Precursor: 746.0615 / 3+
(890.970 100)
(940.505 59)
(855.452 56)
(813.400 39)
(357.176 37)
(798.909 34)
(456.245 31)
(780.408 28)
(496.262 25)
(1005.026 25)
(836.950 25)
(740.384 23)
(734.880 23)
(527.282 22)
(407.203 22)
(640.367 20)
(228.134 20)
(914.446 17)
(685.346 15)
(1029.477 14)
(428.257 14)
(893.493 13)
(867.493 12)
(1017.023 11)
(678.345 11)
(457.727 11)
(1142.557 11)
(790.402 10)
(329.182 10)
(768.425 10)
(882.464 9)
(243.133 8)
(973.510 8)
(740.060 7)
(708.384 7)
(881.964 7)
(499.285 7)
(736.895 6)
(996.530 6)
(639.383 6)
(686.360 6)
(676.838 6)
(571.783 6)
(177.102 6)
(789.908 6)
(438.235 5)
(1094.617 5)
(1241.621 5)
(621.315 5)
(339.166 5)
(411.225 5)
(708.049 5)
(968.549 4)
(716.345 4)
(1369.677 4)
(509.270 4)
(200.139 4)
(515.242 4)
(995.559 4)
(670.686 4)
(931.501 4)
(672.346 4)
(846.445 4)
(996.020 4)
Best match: GGLEVALQVQVLDTPGYPHSR (prob. 0.99)
Molecular formula: C99H158N28O31 | Precursor mass error: -0.9 ppm | Order taken from the database: G16-Y17, P18-R21
Marked peaks: 200.139 [a_3]; 228.134 [b_3]; 243.133 [LE internal]; 329.182 [a_4]; 339.166 [b_4-H2O]; 357.176 [b_4]; 407.203 [y_7 2+]; 438.235 [b_5-H2O]; 456.245 [b_5]; 457.727 [y_8 2+]; 496.262 [y_4]; 499.285 [a_6]; 509.270 [b_6-H2O]; 515.242 [y_9 2+]; 527.282 [b_6]; 571.783 [y_10 2+]; 621.315 [y_11 2+]; 640.367 [b_7]; 676.838 [y_12-NH3 2+]; 685.346 [y_12 2+]; 708.049 [y_19 3+]; 708.384 [y_19 3+ M+1]; 716.345 [y_6]; 734.880 [y_13 2+]; 740.060 [precursor-H2O 3+]; 740.384 [precursor-NH3 3+]; 768.425 [b_8]; 789.908 [y_14-H2O 2+]; 790.402 [y_14-NH3 2+]; 798.909 [y_14 2+]; 813.400 [y_7]; 846.445 [y_15-H2O 2+]; 855.452 [y_15 2+]; 867.493 [b_9]; 881.964 [y_16-H2O 2+]; 882.464 [y_16-NH3 2+]; 890.970 [y_16 2+]; 914.446 [y_8]; 931.501 [y_17-H2O 2+]; 940.505 [y_17 2+]; 995.559 [b_10]; 996.020 [y_18-H2O 2+]; 996.530 [y_18-H2O 2+ M+1]; 1005.026 [y_18 2+]; 1029.477 [y_9]; 1094.617 [b_11]; 1142.557 [y_10]; 1241.621 [y_11]; 1369.677 [y_12]

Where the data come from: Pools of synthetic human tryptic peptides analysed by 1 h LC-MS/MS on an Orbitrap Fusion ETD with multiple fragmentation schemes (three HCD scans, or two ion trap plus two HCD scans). Sample conditions: run type: standard. The spectra were recorded with HCD fragmentation. No biological sample was used; the peptides were synthesised.